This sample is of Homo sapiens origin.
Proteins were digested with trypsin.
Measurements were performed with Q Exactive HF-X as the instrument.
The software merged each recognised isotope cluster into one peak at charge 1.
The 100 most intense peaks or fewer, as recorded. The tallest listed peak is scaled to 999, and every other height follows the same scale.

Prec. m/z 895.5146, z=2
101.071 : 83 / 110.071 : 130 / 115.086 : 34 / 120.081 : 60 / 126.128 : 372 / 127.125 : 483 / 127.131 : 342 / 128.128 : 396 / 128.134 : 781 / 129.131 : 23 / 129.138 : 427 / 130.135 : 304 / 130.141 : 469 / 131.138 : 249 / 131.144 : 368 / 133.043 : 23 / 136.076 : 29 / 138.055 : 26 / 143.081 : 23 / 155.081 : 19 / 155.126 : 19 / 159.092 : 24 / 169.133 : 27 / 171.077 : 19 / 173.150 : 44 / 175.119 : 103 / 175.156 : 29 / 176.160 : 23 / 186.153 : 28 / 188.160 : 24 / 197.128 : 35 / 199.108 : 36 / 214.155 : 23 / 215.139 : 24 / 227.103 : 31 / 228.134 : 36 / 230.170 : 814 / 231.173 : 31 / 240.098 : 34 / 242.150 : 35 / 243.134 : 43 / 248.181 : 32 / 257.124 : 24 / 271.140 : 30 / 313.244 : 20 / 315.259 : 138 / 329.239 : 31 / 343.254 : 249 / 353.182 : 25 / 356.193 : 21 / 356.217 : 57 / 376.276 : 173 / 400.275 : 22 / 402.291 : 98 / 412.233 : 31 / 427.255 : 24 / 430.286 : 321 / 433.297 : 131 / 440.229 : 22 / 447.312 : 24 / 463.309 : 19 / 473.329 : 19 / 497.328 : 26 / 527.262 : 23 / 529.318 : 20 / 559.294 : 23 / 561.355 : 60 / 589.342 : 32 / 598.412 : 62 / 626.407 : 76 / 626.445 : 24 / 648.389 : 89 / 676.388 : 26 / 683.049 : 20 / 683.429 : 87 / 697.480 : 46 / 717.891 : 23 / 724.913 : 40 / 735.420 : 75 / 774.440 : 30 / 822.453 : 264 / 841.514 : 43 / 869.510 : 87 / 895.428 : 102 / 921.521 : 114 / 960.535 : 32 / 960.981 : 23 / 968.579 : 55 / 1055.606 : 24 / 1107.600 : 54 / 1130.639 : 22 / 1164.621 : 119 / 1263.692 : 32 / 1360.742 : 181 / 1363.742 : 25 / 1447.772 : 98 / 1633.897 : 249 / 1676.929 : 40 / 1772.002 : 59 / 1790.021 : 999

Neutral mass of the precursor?
1789.015 Da; that is (m/z − 1.00728) times 2.

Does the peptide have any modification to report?
Yes. To report: a TMT 6/10/11-plex tag on the N-terminus and a TMT 6/10/11-plex tag on K13.

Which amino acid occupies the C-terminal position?
K, that is, lysine.

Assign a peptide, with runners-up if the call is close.
[TMT6plex]-LSPVGWVSSSQGK[TMT6plex]
ID confidence: firm, 99%

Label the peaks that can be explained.
p 1790.02 | intact tag 230.17 | reporter 128.13 | reporter 127.13 | reporter 130.14 | reporter 129.14 | reporter 128.13 | reporter 126.13 | reporter 131.14 | reporter 127.13 | b2 430.29 | reporter 130.14 | y6 822.45 | reporter 131.14 | b1 343.25 | y11 1360.74 | y1 376.28 | a1 315.26 | y2 433.30 | y9 1164.62 | y7 921.52 | a2 402.29 | y12 1447.77 | y4 648.39 | b6 869.51 | b5 683.43 | immonium Q 101.07 | b4 626.41 | y5 735.42 | a4 598.41 | y3 561.36 | b7 968.58 | y8 1107.60 | a6 841.51 | y10 1263.69 | intact tag M+1 231.17 | immonium W 159.09 | b8 1055.61 | reporter 129.13 | int. PVGW 440.23

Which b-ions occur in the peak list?
b1, b2, b4, b5, b6, b7 and b8.